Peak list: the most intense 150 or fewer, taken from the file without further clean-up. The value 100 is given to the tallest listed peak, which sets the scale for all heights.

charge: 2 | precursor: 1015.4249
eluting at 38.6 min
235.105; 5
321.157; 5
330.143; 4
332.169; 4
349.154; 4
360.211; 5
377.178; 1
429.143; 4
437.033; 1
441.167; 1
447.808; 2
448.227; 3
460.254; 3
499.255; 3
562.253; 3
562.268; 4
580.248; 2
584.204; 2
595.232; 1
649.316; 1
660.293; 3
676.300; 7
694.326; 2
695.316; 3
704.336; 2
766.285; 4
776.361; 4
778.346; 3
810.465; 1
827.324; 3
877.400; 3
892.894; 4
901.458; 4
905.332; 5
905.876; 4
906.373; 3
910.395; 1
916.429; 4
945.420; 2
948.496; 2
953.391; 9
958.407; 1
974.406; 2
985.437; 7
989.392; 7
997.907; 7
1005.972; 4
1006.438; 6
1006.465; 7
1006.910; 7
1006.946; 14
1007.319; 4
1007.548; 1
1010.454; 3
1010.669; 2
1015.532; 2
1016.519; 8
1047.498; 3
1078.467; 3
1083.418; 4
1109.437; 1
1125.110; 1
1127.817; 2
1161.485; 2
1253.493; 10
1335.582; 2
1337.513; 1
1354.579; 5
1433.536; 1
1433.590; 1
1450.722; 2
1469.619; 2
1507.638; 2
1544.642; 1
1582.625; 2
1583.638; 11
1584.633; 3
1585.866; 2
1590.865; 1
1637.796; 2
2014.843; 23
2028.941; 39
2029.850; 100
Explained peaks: 377.18 = y3; 695.32 = y6; 953.39 = y8; 1253.49 = y11; 1354.58 = y12; 1582.63 = y14; 958.41 = y17(2+); 349.15 = b3; 448.23 = b4; 562.27 = b5; 676.30 = b6; 1337.51 = y12-NH3; 905.88 = y16-H2O(2+); 945.42 = b9-NH3; 321.16 = a3; 1006.44 = precursor-H2O(2+); 1006.91 = precursor-NH3(2+); 2029.85 = precursor; 906.37 = y16-H2O(2+)+i
Match: NSFVNNTQGDEENGFSDR, 0.99
Modifications: none | Theoretical neutral mass: 2028.8409 Da | Mass error: -2.8 ppm | Bond coverage: 9 of 17 | From protein: Rho GTPase-activating protein 5 (ARHGAP5, Q13017) | Residues: 1123-1140 | Organism: Homo sapiens | Order not shown by the fragments: S2-F3, Q8-D10, N13-F15, S16-R18

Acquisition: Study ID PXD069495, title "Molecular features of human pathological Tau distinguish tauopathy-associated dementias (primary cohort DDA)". Material from Homo sapiens was analysed. Sample conditions: material: cerebral cortex; clinical group: chronic traumatic encephalopathy; extract: sarkosyl-insoluble fraction. Peptides were generated by digestion with trypsin. Acquired on timsTOF Pro.